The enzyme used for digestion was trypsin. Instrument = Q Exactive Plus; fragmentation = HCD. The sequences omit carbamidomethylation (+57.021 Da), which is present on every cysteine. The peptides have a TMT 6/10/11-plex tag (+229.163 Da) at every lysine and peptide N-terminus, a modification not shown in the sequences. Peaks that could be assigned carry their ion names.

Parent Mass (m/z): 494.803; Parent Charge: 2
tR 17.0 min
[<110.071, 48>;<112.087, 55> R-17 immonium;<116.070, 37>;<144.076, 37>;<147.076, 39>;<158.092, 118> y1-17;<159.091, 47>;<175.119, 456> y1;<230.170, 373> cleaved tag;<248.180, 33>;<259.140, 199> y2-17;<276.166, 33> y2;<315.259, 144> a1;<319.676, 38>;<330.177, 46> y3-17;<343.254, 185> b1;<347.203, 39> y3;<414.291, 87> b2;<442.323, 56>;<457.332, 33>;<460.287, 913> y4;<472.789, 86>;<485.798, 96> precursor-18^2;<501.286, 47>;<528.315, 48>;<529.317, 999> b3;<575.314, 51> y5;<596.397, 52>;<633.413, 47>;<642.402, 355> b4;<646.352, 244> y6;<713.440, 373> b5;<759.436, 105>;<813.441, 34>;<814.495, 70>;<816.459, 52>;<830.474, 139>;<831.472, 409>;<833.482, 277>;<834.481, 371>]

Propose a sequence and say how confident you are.
IADLATR
Posterior probability: 0.99
Could also be: n/a

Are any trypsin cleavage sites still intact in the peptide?
None.